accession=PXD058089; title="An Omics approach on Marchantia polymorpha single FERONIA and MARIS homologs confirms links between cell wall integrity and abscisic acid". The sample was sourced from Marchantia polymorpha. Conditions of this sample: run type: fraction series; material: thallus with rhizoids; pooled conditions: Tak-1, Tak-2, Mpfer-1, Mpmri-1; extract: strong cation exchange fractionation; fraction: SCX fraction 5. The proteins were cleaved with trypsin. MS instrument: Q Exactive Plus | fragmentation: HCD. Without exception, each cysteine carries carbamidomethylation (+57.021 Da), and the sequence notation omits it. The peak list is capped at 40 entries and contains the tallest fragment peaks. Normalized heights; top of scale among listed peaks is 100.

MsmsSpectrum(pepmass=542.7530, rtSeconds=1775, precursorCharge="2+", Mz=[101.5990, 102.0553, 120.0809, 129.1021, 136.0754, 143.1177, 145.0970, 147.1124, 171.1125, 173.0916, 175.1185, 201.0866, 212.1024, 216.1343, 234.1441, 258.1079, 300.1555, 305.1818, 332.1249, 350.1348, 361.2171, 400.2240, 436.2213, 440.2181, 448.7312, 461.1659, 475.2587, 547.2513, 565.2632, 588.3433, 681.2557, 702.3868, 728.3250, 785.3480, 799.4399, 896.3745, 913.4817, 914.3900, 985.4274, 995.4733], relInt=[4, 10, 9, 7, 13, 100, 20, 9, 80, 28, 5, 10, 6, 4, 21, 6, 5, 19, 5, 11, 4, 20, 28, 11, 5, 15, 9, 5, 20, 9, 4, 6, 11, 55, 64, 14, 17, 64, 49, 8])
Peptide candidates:
- VAEGYEMASK (confidence 0.99)
Modifications: none
Share of listed intensity explained: 69%
Protein: T-complex protein 1 subunit epsilon (AXG93_392s1240, A0A176WSJ9)
Organism: Marchantia polymorpha
Measured neutral mass: 1083.491 Da
Residues the ladder does not order: none
Explained peaks: y1 147.1124; y2 234.1441; y3 305.1818; y4 436.2213; y5 565.2632; y6 728.3250; y7 785.3480; y8 914.3900; y9 985.4274; b2 171.1125; b3 300.1555; y1-H2O 129.1021; y2-H2O 216.1343; y5-H2O 547.2513; y8-H2O 896.3745; a2 143.1177; internal AE 201.0866; internal AEG 258.1079; internal EMA 332.1249; internal EGY 350.1348; Imm-E 102.0553; Imm-Y 136.0754
Apparently also in the isolation window: TANPNINSVR/2 at m/z 543.29, with b2 173.0916; y1 175.1185; y3 361.2171; y4 475.2587; y5 588.3433; y6 702.3868; y7 799.4399; y8 913.4817